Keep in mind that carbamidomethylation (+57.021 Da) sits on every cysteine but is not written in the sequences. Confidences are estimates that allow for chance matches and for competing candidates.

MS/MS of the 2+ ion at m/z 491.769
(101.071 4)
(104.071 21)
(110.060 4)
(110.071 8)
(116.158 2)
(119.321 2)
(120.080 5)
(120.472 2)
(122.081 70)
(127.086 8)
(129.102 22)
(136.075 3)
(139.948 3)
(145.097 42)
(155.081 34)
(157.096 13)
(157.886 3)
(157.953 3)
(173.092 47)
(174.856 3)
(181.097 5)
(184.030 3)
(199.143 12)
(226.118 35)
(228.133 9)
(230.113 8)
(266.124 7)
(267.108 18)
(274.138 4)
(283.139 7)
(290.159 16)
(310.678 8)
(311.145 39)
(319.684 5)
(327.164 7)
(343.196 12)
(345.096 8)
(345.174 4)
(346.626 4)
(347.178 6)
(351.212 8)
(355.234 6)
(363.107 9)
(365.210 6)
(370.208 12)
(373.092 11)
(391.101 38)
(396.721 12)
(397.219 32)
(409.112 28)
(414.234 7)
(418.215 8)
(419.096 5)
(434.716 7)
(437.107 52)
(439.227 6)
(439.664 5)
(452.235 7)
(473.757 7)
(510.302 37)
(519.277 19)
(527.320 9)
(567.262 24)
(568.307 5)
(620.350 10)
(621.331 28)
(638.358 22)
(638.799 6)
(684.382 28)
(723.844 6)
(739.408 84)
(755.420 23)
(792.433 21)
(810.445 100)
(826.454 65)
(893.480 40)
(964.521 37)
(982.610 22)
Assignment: ATATQLLQH
Est. probability: 0.99
Theoretical neutral mass: 981.5243 Da
Explained intensity: 47%
Backbone bonds with an ion: 5 of 8
Measured neutral mass: 981.523 Da
Annotation:
ion	m/z
y7	810.445
y6	739.408
b2	173.092
a2	145.097
y8-H2O	893.480
y4	510.302
b3-H2O	226.118
b2-H2O	155.081
y3	397.219
y5-NH3	621.331
y5	638.358
y7-H2O	792.433
y2-NH3	267.108
y7-H2O++	396.721
int TQL	343.196
y6++	370.208
int TQ	230.113
imm H	110.071
y2-H2O	266.124
b4-H2O	327.164
int ATQL	414.234
int QLL	355.234
b6-H2O	568.307
y5++	319.684
b4	345.174
imm Q	101.071
int TAT	274.138

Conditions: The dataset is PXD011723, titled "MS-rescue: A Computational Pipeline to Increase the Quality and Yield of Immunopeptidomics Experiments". The sample under study is from Homo sapiens. Sample details: strain: Jurkat; material: cells; health: T-cell acute lymphoblastic leukemia; treatment: lysis with sodium deoxycholate; dose: 0.25% (w/v); extract: HLA class I immunoprecipitation (W6/32); fraction: pooled odd fractions. The spectra come from peptides that were not subjected to protease digestion. Recorded on Orbitrap Fusion Lumos.